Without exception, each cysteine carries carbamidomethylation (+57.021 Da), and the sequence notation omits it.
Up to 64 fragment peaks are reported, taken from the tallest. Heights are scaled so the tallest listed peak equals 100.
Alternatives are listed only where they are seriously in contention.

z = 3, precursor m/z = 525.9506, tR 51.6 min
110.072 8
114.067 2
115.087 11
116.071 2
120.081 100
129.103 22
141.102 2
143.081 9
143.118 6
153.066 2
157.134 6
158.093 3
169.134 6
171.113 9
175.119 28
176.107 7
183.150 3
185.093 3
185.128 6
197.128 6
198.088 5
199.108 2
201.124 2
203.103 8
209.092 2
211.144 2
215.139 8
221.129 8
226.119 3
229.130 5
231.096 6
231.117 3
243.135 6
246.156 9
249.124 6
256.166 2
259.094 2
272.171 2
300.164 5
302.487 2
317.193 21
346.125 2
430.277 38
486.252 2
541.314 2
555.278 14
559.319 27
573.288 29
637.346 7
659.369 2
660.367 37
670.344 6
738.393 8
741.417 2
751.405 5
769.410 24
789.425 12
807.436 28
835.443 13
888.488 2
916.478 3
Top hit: KVEESPVFTELAAR [confident, 99%]
Modified residues: none
Precursor error: -0.3 ppm
Intensity explained: 81%
Measured neutral mass: 1574.830 Da
Stretches of unproven order: K1-E4
Fragment annotation:
115.087 internal AA-CO
120.081 Imm-F
143.081 internal AA
157.134 internal LA-CO
158.093 y1-NH3
169.134 internal PV-CO
175.119 y1
185.093 internal SP
185.128 internal LA
197.128 internal PV
203.103 internal TE-CO
211.144 b2-NH3
215.139 internal EL-CO
221.129 internal FT-CO
229.130 y2-NH3
231.096 internal TE
243.135 internal EL
246.156 y2
249.124 internal FT
256.166 internal LAA
259.094 internal EE
300.164 y3-NH3
317.193 y3
346.125 internal EES
430.277 y4
486.252 b4
541.314 y5-H2O
555.278 b5-H2O
559.319 y5
573.288 b5
660.367 y6
670.344 b6
741.417 a7
751.405 b7-H2O
769.410 b7
789.425 y7-H2O
807.436 y7
888.488 y8-H2O
916.478 b8

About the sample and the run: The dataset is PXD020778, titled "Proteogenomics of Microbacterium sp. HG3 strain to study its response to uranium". Species sampled: Microbacterium sp. Sample details: strain: HG3. Digestion protease: trypsin. The spectra were recorded on Q Exactive HF.